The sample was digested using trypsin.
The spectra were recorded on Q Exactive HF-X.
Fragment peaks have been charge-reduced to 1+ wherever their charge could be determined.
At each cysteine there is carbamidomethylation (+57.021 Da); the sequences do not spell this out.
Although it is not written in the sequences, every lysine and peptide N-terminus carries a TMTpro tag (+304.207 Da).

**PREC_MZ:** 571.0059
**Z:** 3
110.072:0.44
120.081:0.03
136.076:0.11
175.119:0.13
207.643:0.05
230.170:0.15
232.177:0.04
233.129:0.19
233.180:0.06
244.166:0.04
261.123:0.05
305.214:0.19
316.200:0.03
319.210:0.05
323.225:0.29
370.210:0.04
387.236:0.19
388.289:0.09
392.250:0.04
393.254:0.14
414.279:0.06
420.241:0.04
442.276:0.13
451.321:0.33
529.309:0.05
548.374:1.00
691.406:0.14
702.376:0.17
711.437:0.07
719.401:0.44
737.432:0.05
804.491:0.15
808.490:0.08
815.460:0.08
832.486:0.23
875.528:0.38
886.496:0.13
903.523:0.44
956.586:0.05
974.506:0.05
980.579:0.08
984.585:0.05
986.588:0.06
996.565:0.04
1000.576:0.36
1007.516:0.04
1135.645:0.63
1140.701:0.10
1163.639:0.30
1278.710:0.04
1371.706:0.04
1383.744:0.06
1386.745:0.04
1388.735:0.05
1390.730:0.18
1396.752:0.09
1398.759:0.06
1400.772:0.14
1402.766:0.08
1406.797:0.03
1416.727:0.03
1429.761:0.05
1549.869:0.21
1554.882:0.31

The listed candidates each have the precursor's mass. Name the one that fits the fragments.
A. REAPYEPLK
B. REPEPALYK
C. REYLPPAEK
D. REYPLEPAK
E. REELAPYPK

E, namely REELAPYPK. Matched b and y ions per candidate: 1 for A, 1 for B, 1 for C, 1 for D and 9 for E.

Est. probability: 0.99
Marked peaks: 548.374 -> y2; 1135.645 -> a7; 903.523 -> b5; 719.401 -> b3; 875.528 -> a5; 1000.576 -> b6; 451.321 -> y1; 1163.639 -> b7; 832.486 -> b4; 305.214 -> whole tag; 233.129 -> int(PY-CO); 702.376 -> b3-NH3; 804.491 -> a4; 691.406 -> a3; 886.496 -> b5-NH3; 136.076 -> Y immonium; 808.490 -> y4; 815.460 -> b4-NH3; 711.437 -> y3; 261.123 -> int(PY)